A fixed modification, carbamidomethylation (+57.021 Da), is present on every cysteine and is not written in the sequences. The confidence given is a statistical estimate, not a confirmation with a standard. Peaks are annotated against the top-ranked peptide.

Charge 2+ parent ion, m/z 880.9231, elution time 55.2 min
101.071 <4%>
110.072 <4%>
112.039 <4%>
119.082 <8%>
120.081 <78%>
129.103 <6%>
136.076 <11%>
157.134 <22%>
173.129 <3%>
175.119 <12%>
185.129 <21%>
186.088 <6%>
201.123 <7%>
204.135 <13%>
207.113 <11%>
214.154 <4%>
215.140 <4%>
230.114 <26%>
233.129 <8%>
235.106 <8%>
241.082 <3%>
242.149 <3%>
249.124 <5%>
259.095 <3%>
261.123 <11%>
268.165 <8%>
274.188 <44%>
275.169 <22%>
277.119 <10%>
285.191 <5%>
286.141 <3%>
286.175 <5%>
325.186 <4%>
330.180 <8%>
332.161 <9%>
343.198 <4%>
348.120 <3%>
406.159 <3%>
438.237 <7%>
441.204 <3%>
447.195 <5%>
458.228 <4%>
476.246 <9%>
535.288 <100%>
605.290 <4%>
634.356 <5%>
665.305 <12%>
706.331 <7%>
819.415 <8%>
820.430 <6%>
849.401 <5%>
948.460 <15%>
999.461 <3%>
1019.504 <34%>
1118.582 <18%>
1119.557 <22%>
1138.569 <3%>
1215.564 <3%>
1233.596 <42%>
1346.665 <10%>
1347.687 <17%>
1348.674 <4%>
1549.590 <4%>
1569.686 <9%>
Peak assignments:
204.14,y2 +GK
275.17,y3 +A
438.24,y4 +Y
535.29,y5 +P
634.36,y6 +V
999.46,y9 +DSY
201.12,b2 +LS
129.10,y1-18
330.18,b3-18
173.13,a2
286.14,int EGV
332.16,int PYA
406.16,int FEE
120.08,imm. F
136.08,imm. Y
Match: LSFEEGVDSYVPYAGK - high, 90%
Error: +0.7 ppm
Bonds covered: 7 of 15
From protein: Inosine 5-monophosphate dehydrogenase (guaB, S6A7W8)
Protein positions: 427-442
Measured neutral mass: 1759.832 Da
Apparently also in the isolation window: ALTQLDVAELTESDVR (2+), giving y1 175.12, b2 185.13, y2 274.19, b3 286.18, y4 476.25, y5 605.29, y7 819.42, y8 948.46, y9 1019.50, y11 1233.60

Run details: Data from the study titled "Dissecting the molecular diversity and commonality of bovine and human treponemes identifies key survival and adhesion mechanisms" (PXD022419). Conditions of this sample: organism: Treponema pedis; material: cell pellet. The peptides come from proteins digested with trypsin. MS used: Q Exactive.